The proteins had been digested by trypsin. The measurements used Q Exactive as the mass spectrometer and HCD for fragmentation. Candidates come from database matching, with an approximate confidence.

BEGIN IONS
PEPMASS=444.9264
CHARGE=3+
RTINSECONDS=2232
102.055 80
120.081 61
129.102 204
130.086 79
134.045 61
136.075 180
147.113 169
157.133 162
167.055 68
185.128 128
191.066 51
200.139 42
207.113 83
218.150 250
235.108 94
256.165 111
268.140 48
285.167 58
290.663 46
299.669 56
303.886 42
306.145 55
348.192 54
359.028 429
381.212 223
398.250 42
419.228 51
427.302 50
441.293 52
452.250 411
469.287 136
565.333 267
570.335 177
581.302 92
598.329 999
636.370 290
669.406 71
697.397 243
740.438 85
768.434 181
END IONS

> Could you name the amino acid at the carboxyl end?
Lysine (K).

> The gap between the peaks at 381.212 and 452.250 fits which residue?
For a gap of 71.038, the match is alanine (A), with residue mass 71.037.

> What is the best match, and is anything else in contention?
QRLAEVALAYAK [confident, 99%]

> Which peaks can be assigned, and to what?
102.055: immonium E
129.102: y1-18
130.086: y1-17
136.075: immonium Y
147.113: y1
157.133: LA-28 internal
185.128: LA internal
200.139: y2-18
207.113: AY-28 internal
218.150: y2
235.108: AY internal
256.165: ALA internal
268.140: b2-17
285.167: b2
290.663: b5-18^2+
299.669: b5^2+
306.145: AYA internal
348.192: LAY internal
381.212: y3
398.250: b3
419.228: ALAY internal
441.293: a4
452.250: y4
469.287: b4
565.333: y5
570.335: a5
581.302: b5-17
598.329: b5
636.370: y6
669.406: a6
697.397: b6
740.438: a7
768.434: b7

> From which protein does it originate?
Delta-aminolevulinic acid dehydratase (ALAD, P13716), residues 148 to 159.

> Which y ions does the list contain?
y1, y2, y3, y4, y5 and y6.

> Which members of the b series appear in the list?
b2, b3, b4, b5, b6 and b7.